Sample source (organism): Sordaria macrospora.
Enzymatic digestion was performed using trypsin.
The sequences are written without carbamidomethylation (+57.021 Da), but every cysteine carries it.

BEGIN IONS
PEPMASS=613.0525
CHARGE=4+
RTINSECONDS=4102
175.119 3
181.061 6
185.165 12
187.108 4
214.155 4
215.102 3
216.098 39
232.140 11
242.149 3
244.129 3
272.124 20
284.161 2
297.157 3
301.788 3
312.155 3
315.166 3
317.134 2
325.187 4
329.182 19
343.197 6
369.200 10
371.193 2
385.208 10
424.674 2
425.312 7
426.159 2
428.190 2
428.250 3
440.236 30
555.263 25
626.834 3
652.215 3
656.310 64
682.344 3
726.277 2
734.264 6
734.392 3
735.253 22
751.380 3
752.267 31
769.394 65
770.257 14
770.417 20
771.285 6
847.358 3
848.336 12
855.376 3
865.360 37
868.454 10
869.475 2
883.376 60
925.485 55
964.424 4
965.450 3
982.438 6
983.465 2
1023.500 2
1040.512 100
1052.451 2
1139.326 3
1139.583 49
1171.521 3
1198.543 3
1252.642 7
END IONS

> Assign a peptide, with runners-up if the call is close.
* QCHGEGTLVSQLVDGVLTDAHGR (prob. 99%)

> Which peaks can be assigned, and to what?
175.119 is y1, 187.108 is internal VS, 214.155 is internal QL-CO, 215.102 is internal VD, 216.098 is internal SQ, 232.140 is y2, 242.149 is internal QL, 272.124 is internal VDG, 297.157 is internal VSQ-H2O, 315.166 is internal VSQ, 329.182 is internal SQL, 369.200 is y3, 371.193 is internal VDGV, 385.208 is internal LVDG, 426.159 is b3, 428.250 is internal LVSQ, 440.236 is y4, 555.263 is y5, 626.834 is y12²⁺, 652.215 is b6-NH3, 656.310 is y6, 682.344 is y13-NH3²⁺, 751.380 is y7-H2O, 752.267 is b7-H2O, 769.394 is y7, 855.376 is a8, 865.360 is b8-H2O, 868.454 is y8, 883.376 is b8, 925.485 is y9, 964.424 is b9-H2O, 982.438 is b9, 1040.512 is y10, 1052.451 is b10-NH3, 1139.583 is y11

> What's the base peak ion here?
The signal at m/z 1040.512 is annotated y10: the last 10 residues (DGVLTDAHGR), charge 1+.

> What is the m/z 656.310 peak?
For m/z 656.310, the assignment is y6: the last 6 residues (TDAHGR), charge 1+.